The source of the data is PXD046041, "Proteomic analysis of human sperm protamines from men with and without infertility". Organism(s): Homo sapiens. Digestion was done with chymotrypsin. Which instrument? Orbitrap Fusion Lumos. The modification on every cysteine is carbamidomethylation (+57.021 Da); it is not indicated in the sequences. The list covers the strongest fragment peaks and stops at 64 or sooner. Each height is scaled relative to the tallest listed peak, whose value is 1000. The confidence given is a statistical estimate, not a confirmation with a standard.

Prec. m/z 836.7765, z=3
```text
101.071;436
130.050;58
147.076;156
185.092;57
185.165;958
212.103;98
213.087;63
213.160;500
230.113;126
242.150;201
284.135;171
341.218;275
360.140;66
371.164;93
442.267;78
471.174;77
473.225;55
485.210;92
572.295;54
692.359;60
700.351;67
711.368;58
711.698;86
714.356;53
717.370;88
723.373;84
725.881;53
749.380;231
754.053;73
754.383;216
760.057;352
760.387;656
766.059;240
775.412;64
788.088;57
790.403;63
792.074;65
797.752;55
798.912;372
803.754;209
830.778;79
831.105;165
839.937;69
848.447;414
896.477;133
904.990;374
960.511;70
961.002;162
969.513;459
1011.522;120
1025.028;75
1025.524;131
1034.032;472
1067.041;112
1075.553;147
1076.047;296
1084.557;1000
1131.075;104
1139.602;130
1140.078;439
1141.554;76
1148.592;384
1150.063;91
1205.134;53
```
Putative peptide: VLQTEELVVNKQQRETKNSHQ
Confidence: 99%
Molecular formula: C105H178N34O37; Error: -0.6 ppm; Cleavages seen: 15 of 20; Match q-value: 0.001; Specificity: one end was not made by the enzyme
Fragment ions:
101.071 imm(Q)
130.050 y1-NH3
147.076 y1
185.165 a2
212.103 internal QT-H2O
213.160 b2
230.113 internal QT
242.150 internal LQ
284.135 y2
341.218 b3
360.140 internal TEE
371.164 y3
442.267 b4
473.225 internal TEEL
485.210 y4
692.359 y11++
700.351 b6
714.356 y6
723.373 y18+++
749.380 y12++
766.059 y19+++
790.403 y13-NH3++
798.912 y13++
803.754 y20+++
830.778 parent-H2O+++
831.105 parent-NH3+++
839.937 y14-NH3++
848.447 y14++
896.477 y15-NH3++
904.990 y15++
960.511 y16-H2O++
961.002 y16-NH3++
969.513 y16++
1025.028 y17-H2O++
1025.524 y17-NH3++
1034.032 y17++
1075.553 y18-H2O++
1076.047 y18-NH3++
1084.557 y18++
1140.078 y19-NH3++
1148.592 y19++
1205.134 y20++